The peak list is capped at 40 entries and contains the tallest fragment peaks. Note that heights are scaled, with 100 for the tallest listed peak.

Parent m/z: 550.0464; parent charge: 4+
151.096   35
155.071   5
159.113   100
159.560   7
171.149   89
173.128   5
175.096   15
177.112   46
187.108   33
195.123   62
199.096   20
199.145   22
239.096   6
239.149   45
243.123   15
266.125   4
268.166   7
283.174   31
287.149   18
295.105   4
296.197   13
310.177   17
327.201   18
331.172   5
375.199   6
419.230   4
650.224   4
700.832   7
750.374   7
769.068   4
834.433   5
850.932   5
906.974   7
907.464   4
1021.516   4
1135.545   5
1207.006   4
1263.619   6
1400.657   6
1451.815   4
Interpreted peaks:
310.177	y2 +YK
834.433	y7
1135.545	y9 +DW
1263.619	y10 +Q
1400.657	y11 +H
700.832	y11(2+)
750.374	y12(2+) +V
906.974	y15(2+) +LTV
199.145	b2 +VV
268.166	b3-H2O
171.149	a2
Matches: {"VVSVLTVVHQDWLN[Ammonia-loss]GKEYK": "35%"}
Measured neutral mass: 2196.156 Da

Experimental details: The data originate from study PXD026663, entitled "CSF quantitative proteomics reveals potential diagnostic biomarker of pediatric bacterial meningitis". Sampled organism(s): Homo sapiens. Experimental condition: material: cerebrospinal fluid. The peptides come from proteins digested with trypsin. MS/MS acquired on Q Exactive. Processing: isotope clusters collapsed and converted to charge 1; other peaks left as measured.